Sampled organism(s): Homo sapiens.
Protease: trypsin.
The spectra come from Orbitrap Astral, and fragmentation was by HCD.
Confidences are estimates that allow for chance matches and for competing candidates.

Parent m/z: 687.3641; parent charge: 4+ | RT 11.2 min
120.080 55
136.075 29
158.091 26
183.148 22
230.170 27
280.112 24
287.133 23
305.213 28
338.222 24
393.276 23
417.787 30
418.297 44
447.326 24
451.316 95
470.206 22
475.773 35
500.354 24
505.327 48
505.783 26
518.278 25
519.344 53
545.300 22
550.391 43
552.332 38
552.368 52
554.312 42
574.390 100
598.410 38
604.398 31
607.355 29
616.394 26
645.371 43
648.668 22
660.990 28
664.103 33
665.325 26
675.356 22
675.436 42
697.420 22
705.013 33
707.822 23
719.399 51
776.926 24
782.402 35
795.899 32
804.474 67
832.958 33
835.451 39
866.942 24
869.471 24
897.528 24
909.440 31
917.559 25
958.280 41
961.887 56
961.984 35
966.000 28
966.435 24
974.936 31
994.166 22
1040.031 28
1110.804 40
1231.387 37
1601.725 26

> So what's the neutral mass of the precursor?
Computed: 2745.427 Da. Method: (m/z − 1.00728) × 4.

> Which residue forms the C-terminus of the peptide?
K, that is, lysine.

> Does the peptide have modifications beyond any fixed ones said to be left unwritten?
Yes, this peptide carries a TMTpro tag on the N-terminus, carbamidomethylation on C10, oxidation on M17 and a TMTpro tag on K19.

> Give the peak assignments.
451.316 y1, 550.391 y2, 697.420 y3, 505.783 y6^2+, 554.312 y7^2+, 418.297 b1, 505.327 b2, 604.398 b3, 675.436 b4, 804.474 b5, 917.559 b6, 287.133 int. TNA, 120.080 imm. F, 305.213 whole tag

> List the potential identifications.
(+304.21)-LSVAEITNAC(+57.02)FEPANQM(+15.99)VK(+304.21) (secure)

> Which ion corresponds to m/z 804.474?
m/z 804.474: b5, the first 5 residues (LSVAE), charge 1+.

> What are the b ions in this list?
b1, b2, b3, b4, b5 and b6.

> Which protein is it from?
Tubulin alpha-1A chain (TUBA1A, Q71U36), residues 286 to 304 (not unique: other genes encoding it, 4).

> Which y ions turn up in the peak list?
y1, y2, y3, y6 and y7.